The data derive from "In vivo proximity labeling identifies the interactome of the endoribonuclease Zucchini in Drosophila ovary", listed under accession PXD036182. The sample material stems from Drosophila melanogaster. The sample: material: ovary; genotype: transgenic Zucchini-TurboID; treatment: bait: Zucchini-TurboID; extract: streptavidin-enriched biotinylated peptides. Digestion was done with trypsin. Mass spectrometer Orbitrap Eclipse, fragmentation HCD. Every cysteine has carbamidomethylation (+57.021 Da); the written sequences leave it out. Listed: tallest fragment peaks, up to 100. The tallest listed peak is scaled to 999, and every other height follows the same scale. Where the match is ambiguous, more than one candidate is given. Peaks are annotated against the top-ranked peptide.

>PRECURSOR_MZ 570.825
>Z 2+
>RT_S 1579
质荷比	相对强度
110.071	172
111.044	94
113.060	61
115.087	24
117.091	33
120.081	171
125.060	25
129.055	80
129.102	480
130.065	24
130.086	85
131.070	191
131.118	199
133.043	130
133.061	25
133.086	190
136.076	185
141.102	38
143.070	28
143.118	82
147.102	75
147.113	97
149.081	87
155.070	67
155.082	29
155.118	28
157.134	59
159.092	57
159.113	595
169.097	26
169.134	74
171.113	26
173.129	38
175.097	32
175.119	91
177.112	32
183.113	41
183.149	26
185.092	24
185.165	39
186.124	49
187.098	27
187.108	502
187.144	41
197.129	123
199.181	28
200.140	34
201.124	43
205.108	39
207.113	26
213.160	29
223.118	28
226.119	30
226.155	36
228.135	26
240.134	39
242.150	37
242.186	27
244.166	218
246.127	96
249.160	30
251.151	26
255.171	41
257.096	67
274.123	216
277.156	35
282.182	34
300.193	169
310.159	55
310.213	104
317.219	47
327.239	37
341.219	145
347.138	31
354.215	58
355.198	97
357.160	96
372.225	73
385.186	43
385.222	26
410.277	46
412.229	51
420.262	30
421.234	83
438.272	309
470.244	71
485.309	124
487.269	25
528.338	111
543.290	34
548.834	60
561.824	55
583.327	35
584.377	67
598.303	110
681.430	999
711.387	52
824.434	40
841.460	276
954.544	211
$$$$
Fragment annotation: 129.10: y1-H2O; 130.09: y1-NH3; 133.04: immonium C(cam); 147.11: y1; 159.11: a2; 169.10: b2-H2O; 169.13: internal PV-CO; 185.17: internal VL-CO; 187.11: b2; 197.13: internal PV; 213.16: internal VL; 226.12: internal QP; 226.16: y2-H2O; 242.15: internal LQ; 244.17: y2; 246.13: internal LC-CO; 274.12: internal LC; 282.18: b3-H2O; 300.19: b3; 310.21: internal PVL; 341.22: y6++; 354.22: y3-H2O; 355.20: y3-NH3; 357.16: internal CPV; 372.23: y3; 421.23: y7++; 438.27: internal PVLQ; 470.24: internal VLCP; 485.31: y4; 561.82: p-H2O++; 584.38: y5; 681.43: y6; 824.43: y7-NH3; 841.46: y7; 954.54: y8
Plausible peptides:
1. SVLCPVLQPK - very strong, 99%
Explained intensity: 61%; Backbone bonds with an ion: 8 of 9; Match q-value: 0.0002; Protein match: Ras-related protein Rac1 (Rac1, P40792); Residues: 175-184; Protein's organism: Drosophila melanogaster